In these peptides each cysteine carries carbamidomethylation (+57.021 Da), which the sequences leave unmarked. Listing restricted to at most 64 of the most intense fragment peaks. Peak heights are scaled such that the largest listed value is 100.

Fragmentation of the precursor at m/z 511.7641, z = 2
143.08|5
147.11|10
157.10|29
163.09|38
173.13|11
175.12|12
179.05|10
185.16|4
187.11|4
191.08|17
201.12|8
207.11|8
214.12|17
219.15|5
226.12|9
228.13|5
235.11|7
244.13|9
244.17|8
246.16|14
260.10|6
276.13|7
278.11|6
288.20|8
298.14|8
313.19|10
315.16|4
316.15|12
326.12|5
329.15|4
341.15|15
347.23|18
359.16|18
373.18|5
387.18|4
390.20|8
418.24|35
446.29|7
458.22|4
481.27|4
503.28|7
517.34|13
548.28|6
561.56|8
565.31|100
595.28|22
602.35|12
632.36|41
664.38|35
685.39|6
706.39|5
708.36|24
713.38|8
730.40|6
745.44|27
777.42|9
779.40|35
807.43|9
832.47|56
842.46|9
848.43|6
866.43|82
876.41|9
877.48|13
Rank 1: [Carbamyl]-LSDVFGSVR (90%)
Mods: carbamylation on the N-terminus | Intensity explained: 41% | Bonds covered: 6 of 8 | Protein: General transcription factor 3C polypeptide 4 (GTF3C4, Q9UKN8) | Residues: 468-476 | Species: Homo sapiens | Neutral mass: 1021.514 Da
Peak identities: 157.10 b_1, 175.12 y_1, 187.11 int(SV), 226.12 b_2-H2O, 244.13 b_2, 341.15 b_3-H2O, 359.16 b_3, 418.24 y_4, 458.22 b_4, 548.28 y_5-NH3, 565.31 y_5, 664.38 y_6, 779.40 y_7, 866.43 y_8

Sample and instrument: The sample derives from Homo sapiens. Conditions of this sample: strain: NB4; material: cells; medium: RPMI-1640; method: label-free nanoLC-MS/MS, Q Exactive, Top10 HCD. The protein sample was treated with trypsin for digestion. Fragmentation = HCD.